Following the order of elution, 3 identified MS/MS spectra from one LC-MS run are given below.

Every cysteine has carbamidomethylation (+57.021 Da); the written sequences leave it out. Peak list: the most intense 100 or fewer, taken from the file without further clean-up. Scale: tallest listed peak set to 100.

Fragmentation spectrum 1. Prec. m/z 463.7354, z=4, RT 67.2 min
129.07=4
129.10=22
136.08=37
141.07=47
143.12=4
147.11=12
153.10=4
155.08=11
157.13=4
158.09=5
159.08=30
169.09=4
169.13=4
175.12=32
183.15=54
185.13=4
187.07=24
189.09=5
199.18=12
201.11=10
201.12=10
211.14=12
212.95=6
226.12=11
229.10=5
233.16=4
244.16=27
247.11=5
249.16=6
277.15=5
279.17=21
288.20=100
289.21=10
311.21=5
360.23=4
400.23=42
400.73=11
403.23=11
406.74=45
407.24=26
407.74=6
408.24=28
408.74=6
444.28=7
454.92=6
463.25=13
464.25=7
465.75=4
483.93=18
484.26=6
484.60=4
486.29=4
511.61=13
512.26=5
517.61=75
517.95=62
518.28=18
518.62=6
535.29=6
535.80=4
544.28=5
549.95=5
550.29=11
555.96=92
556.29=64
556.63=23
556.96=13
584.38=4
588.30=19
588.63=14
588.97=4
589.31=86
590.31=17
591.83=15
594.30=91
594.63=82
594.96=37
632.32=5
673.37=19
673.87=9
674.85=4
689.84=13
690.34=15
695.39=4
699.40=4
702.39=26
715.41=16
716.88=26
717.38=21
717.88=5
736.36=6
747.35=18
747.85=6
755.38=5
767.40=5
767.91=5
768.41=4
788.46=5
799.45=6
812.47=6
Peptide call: AN(+0.98)DTSYIRDRIEEIR, probability 99%
Peaks accounted for:
136.08 → immonium Y
158.09 → y1-NH3
159.08 → a2
175.12 → y1
187.07 → b2
189.09 → int(TS)
249.16 → int(YI-CO)
277.15 → int(YI)
288.20 → y2
289.21 → y2+i
408.24 → y6(2+)
408.74 → y6(2+)+i
454.92 → y10(3+)
465.75 → y7(2+)
483.93 → y11(3+)
484.26 → y11(3+)+i
484.60 → y11(3+)+2i
517.61 → y12(3+)
517.95 → y12(3+)+i
518.28 → y12(3+)+2i
518.62 → y12(3+)+3i
535.29 → y8-NH3(2+)
535.80 → y8-NH3(2+)+i
555.96 → y13(3+)
556.29 → y13(3+)+i
556.63 → y13(3+)+2i
556.96 → y13(3+)+3i
591.83 → y9-NH3(2+)
594.30 → y14(3+)
594.63 → y14(3+)+i
594.96 → y14(3+)+2i
673.37 → y10-NH3(2+)
673.87 → y10-NH3(2+)+i
716.88 → y11-NH3(2+)
717.38 → y11-NH3(2+)+i
717.88 → y11-NH3(2+)+2i
767.40 → y12-NH3(2+)

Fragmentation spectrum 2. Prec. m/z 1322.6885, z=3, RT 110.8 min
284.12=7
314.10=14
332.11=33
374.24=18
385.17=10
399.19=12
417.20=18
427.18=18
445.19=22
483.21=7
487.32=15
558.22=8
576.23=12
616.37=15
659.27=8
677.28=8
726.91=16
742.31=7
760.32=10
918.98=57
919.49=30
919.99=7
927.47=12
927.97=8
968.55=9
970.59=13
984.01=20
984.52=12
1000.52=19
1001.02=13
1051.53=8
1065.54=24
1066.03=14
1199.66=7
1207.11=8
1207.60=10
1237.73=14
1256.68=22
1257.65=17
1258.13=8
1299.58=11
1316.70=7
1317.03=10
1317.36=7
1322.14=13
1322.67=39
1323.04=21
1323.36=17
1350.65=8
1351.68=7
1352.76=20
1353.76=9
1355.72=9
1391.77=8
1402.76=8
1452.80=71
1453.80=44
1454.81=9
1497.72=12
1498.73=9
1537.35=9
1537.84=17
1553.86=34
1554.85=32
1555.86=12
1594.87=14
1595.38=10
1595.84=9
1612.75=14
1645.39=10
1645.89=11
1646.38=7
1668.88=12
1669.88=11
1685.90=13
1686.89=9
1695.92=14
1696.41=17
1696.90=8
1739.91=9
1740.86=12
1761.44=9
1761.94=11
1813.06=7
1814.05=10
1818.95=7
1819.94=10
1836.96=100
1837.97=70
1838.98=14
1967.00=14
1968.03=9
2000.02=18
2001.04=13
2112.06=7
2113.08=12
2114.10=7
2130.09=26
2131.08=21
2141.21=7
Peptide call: ESDIMTTN(+0.98)GVIHVVDKLLYPADTPVGNDQLLEILNK, probability 99%
Peaks accounted for:
284.12 → int(PAD)
314.10 → b3-H2O
332.11 → b3
374.24 → y3
385.17 → int(PADT)
417.20 → a4
427.18 → b4-H2O
445.19 → b4
487.32 → y4
558.22 → b5-H2O
576.23 → b5
616.37 → y5
659.27 → b6-H2O
677.28 → b6
726.91 → y13(2+)
760.32 → b7-H2O
918.98 → y17(2+)
919.49 → y17(2+)+i
919.99 → y17(2+)+2i
927.47 → b17(2+)
927.97 → b17(2+)+i
970.59 → y8
984.01 → b18(2+)
984.52 → b18(2+)+i
1000.52 → y18(2+)
1001.02 → y18(2+)+i
1065.54 → b19(2+)
1199.66 → y10
1207.11 → b22(2+)
1256.68 → y11
1257.65 → b23(2+)
1299.58 → b12
1316.70 → precursor-H2O(3+)
1317.03 → precursor-H2O(3+)+i
1317.36 → precursor-H2O(3+)+2i
1402.76 → y25(2+)
1452.80 → y13
1453.80 → y13+i
1454.81 → y13+2i
1497.72 → b14
1498.73 → b14+i
1537.35 → y28(2+)
1537.84 → y28(2+)+i
1553.86 → y14
1554.85 → y14+i
1555.86 → y14+2i
1594.87 → y29(2+)
1595.38 → y29(2+)+i
1612.75 → b15
1645.39 → y30(2+)
1645.89 → y30(2+)+i
1646.38 → y30(2+)+2i
1668.88 → y15
1669.88 → y15+i
1695.92 → y31(2+)
1696.41 → y31(2+)+i
1739.91 → y16
1761.44 → y32(2+)
1761.94 → y32(2+)+i
1818.95 → y17-H2O
1819.94 → y17-NH3
1836.96 → y17
1837.97 → y17+i
1838.98 → y17+2i
1967.00 → b18
2000.02 → y18
2001.04 → y18+i
2112.06 → b19-H2O
2113.08 → y19
2114.10 → y19+i
2130.09 → b19
2131.08 → b19+i

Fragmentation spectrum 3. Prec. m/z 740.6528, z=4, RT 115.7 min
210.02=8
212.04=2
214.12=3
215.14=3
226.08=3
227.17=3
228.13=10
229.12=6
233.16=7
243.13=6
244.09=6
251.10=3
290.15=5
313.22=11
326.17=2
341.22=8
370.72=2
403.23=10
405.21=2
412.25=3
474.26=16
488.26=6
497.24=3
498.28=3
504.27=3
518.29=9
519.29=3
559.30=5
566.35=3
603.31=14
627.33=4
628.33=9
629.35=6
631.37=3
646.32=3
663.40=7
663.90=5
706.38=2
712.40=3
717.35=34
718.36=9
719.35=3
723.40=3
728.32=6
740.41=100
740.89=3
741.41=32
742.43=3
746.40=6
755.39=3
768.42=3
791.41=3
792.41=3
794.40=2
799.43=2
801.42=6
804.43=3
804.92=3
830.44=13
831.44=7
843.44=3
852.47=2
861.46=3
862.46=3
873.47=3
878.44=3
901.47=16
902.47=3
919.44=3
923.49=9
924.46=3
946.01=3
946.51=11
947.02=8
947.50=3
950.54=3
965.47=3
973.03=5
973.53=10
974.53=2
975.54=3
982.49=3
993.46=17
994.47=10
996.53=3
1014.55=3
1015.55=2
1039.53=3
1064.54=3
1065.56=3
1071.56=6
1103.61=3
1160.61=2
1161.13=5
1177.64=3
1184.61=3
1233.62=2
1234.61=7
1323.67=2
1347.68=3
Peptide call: IGGILANELSVDEAALHAAVIAINEAIDR at M+1, probability 90%
Peaks accounted for:
228.13 → b3
290.15 → y2
313.22 → a4
341.22 → b4
403.23 → y3
412.25 → int(ILAN)
474.26 → y4
603.31 → y5
717.35 → y6
718.36 → y6+i
768.42 → b8
830.44 → y7
831.44 → y7+i
843.44 → b17-H2O(2+)
873.47 → y25(3+)
901.47 → y8
902.47 → y8+i
923.49 → b19(2+)
946.51 → y18(2+)
947.02 → y18(2+)+i
950.54 → b10-H2O
973.03 → b20(2+)
973.53 → b20(2+)+i
996.53 → y9-H2O
1014.55 → y9
1015.55 → y9+i
1039.53 → y20(2+)
1160.61 → y22(2+)

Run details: The sample is from Homo sapiens. Conditions of this sample: material: lung tissue; clinical group: lung adenocarcinoma tumor; method: nanoLC-MS/MS, Q Exactive Plus, data-dependent, label-free. The digesting enzyme was trypsin. The fragmentation method was HCD.